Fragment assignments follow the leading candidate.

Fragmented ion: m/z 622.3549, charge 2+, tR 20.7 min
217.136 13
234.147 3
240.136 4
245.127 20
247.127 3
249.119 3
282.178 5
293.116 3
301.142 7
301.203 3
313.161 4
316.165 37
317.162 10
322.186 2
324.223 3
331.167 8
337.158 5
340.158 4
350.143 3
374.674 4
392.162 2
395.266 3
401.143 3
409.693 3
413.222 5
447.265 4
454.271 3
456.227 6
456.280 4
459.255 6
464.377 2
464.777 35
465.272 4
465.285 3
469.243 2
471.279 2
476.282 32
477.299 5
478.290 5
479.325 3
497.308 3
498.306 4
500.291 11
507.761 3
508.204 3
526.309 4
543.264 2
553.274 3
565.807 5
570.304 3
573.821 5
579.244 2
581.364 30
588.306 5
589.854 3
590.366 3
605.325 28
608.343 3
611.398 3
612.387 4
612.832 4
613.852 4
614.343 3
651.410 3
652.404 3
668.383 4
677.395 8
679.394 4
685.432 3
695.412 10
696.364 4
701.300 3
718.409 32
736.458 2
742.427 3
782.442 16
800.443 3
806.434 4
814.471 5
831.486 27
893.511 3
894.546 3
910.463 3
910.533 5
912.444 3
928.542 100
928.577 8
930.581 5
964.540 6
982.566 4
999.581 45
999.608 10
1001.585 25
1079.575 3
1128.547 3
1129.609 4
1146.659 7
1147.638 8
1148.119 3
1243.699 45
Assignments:
ion	m/z
y(2) +SK	234.147
y(4) +KN	476.282
y(5) +E	605.325
y(6) +L	718.409
y(7) +L	831.486
y(8) +P	928.542
y(8)^2	464.777
y(9) +A	999.581
y(9)^2	500.291
y(10) +F	1146.659
y(10)^2	573.821
b(2) +PF	245.127
b(3) +A	316.165
b(4) +P	413.222
b(5) +L	526.309
y(3)-17	331.167
y(4)-17	459.255
y(5)-17	588.306
y(7)-17	814.471
y(8)-18	910.533
y(9)-17	982.566
y(10)-17	1129.609
b(10)-18	1079.575
a(2)	217.136
a(5)	498.306
p-17^2	613.852
p	1243.699
int APLL	395.266
int PLLEK	581.364
int PLLEKN	695.412
Proposed peptide: PFAPLLEKNSK
Posterior probability: 99%
PTMs: none | Calculated mass: 1242.6972 Da | Precursor mass error: -1.6 ppm | Backbone bonds with an ion: 8 of 10 | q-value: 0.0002 | Observed mass: 1242.695 Da | Order not fixed by the main ion series: K8-N9, S10-K11

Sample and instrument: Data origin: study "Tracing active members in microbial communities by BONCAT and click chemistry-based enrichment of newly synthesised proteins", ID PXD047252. The study covers Saccharomyces cerevisiae and Escherichia coli str. K-12 substr. W3110. enzyme=trypsin. What were the spectra measured on? Bruker Daltonics timsTOF series.